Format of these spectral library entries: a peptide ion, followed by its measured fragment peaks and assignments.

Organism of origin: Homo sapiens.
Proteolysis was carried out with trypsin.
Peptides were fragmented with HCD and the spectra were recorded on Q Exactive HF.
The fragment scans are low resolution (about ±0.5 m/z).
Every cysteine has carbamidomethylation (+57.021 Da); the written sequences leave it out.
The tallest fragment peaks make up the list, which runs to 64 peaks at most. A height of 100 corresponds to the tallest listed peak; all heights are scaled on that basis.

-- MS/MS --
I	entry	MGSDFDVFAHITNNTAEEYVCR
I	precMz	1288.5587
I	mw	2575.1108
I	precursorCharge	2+
175.1 : 28 y1
209.2 : 17
223.2 : 22
251.2 : 21
260.1 : 10
263.0 : 17
318.2 : 21 y2-NH3
322.2 : 11
335.2 : 16 y2
356.2 : 21
362.2 : 15
373.1 : 12 b4-H2O
378.2 : 28
379.3 : 11
391.2 : 26 b4
417.2 : 14 y3-NH3
427.3 : 8
434.2 : 15 y3
445.2 : 10
465.2 : 14
469.2 : 10
493.2 : 11
504.2 : 11
510.3 : 9 a5
520.2 : 10 b5-H2O
522.1 : 16
538.3 : 9 b5
560.1 : 10
564.3 : 13
580.3 : 15 y4-NH3
597.3 : 54 y4
598.3 : 11 y4 isotope
621.3 : 13
635.2 : 14 b6-H2O
653.2 : 32 b6
707.3 : 11
708.3 : 9
724.2 : 10
726.3 : 34 y5
727.3 : 11 y5 isotope
734.3 : 10 b7-H2O
752.4 : 17 b7
755.2 : 9
804.0 : 10 y13++
855.3 : 13 y6
899.3 : 8 b8
926.5 : 19 y7
1027.5 : 20 y8
1079.5 : 14 a10
1107.5 : 22 b10
1108.5 : 12 b10 isotope
1141.4 : 21 y9
1142.4 : 9 y9 isotope
1220.4 : 10
1221.6 : 9
1255.5 : 32 y10
1256.5 : 18 y10 isotope
1312.6 : 11
1339.6 : 15 y11-NH3
1356.6 : 100 y11
1357.5 : 60 y11 isotope
1358.5 : 11
1469.6 : 40 y12
1470.6 : 21 y12 isotope
Conf.: 0.99

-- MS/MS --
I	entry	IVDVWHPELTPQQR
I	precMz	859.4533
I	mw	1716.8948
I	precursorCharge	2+
129.2 : 24
130.1 : 10
147.2 : 9
157.1 : 12 y1-H2O
159.1 : 18 imm. W
169.2 : 7
175.0 : 9 y1
185.1 : 12 a2
187.1 : 20
199.2 : 7
201.3 : 9
213.1 : 11 b2
215.2 : 9
226.1 : 13
227.2 : 10
244.2 : 7
253.1 : 10
258.2 : 10
270.2 : 14
286.2 : 8 y2-NH3
287.2 : 11
296.1 : 7
301.2 : 9
324.2 : 12
328.3 : 30 b3
340.2 : 7
354.2 : 7
373.2 : 14
384.3 : 9
399.3 : 13 a4
401.1 : 10
402.2 : 8
423.2 : 8
427.2 : 14 b4
430.2 : 7
441.2 : 7
511.3 : 10 y4-NH3
528.3 : 15 y4
544.3 : 10 y9-H2O++
553.4 : 7 y9++
568.4 : 7
613.4 : 8 b5
742.5 : 14 y6
871.4 : 6 y7
892.5 : 8
924.5 : 11
931.4 : 7
968.5 : 100 y8
969.6 : 11 y8 isotope
1030.5 : 8
1105.6 : 24 y9
1161.4 : 16
1177.5 : 12
1229.5 : 9
1232.5 : 20
1233.5 : 12
1291.6 : 8 y10
1316.6 : 17
1317.5 : 10
1319.5 : 7
1344.6 : 7
1360.6 : 7
1447.6 : 11
1448.6 : 7
Conf.: 0.99

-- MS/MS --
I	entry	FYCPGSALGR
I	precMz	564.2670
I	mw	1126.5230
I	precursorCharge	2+
120.3 : 5
129.0 : 4
133.1 : 20
136.0 : 24 imm. Y
147.1 : 5
155.0 : 3
175.1 : 8 y1
181.2 : 5
185.2 : 5
199.2 : 3
209.2 : 3
213.2 : 4
226.2 : 3
232.2 : 4 y2
241.1 : 4
242.2 : 5
283.1 : 43 a2
284.1 : 4
294.2 : 4
295.2 : 2
311.1 : 11 b2
313.2 : 6
316.2 : 3
324.1 : 3
328.2 : 4 y3-NH3
329.2 : 11 y7++
345.1 : 5 y3
351.2 : 2
380.2 : 3
398.3 : 4 y4-H2O
400.3 : 8
409.4 : 6
413.4 : 3
416.3 : 4 y4
426.2 : 2
433.4 : 3
457.1 : 4
458.8 : 3
471.2 : 4 b3
482.2 : 4
500.3 : 3
503.3 : 8 y5
517.3 : 3
524.3 : 7
546.2 : 3
547.2 : 3
555.4 : 2
560.3 : 19 y6
561.3 : 3 y6 isotope
597.2 : 3 a5
610.5 : 4
639.4 : 3 y7-H2O
640.4 : 5 y7-NH3
657.3 : 100 y7
658.3 : 11 y7 isotope
751.3 : 2
776.4 : 3
785.3 : 2
817.4 : 36 y8
818.4 : 6 y8 isotope
825.6 : 4
886.5 : 3
913.5 : 4
980.4 : 4 y9
Conf.: 0.99